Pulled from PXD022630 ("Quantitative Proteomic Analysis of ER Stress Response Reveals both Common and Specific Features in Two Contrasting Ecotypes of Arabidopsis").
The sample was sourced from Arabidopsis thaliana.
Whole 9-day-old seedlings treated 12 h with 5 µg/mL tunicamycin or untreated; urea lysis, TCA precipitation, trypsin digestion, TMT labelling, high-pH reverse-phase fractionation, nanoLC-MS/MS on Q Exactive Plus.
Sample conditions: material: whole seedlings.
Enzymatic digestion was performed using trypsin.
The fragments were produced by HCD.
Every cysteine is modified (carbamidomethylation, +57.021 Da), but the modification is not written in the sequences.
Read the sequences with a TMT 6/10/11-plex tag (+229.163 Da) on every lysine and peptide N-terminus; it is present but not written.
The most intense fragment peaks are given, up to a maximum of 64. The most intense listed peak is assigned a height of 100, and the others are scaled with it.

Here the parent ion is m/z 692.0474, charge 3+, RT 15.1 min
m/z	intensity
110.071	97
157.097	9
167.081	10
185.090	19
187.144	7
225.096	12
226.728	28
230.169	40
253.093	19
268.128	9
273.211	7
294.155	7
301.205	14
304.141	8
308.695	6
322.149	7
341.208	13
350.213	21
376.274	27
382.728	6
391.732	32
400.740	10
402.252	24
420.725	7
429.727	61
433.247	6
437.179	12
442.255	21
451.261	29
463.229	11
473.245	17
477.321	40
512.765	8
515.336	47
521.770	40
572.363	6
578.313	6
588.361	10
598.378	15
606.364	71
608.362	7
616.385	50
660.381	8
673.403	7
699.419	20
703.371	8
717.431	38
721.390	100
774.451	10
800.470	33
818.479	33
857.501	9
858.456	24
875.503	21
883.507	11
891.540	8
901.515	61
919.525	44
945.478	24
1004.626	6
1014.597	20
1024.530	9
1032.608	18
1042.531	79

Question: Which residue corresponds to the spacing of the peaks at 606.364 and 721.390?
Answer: Between the peaks lies a gap of 115.026, matching aspartate (D), for which the residue mass is 115.027.

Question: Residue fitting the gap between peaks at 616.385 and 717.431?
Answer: The interval measures 101.046 and matches threonine (T), residue mass 101.048.

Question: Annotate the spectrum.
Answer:
376.27 y1+ +K
477.32 y2+ +T
606.36 y3+ +E
721.39 y4+ +D
429.73 y5++ +H
945.48 y6+ +S
473.25 y6++
1042.53 y7+ +P
521.77 y7++
578.31 y8++ +L
301.21 b1+ +A
402.25 b2+ +T
515.34 b3+ +I
616.39 b4+ +T
717.43 b5+ +T
818.48 b6+ +T
919.53 b7+ +T
1032.61 b8+ +L
588.36 y3-H2O+
703.37 y4-H2O+
420.73 y5-H2O++
1024.53 y7-H2O+
512.77 y7-H2O++
598.38 b4-H2O+
699.42 b5-H2O+
800.47 b6-H2O+
901.52 b7-H2O+
1014.60 b8-H2O+
273.21 a1+
891.54 a7+
1004.63 a8+
157.10 int. PS-CO
167.08 int. PS-H2O
185.09 int. PS
225.10 int. SH
253.09 int. HD
304.14 int. PSH-H2O
322.15 int. PSH
437.18 int. PSHD
110.07 immonium H
230.17 whole tag

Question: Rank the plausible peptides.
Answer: ATITTTTLPSHDETK
Conf.: 0.99

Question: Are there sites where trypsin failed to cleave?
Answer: No.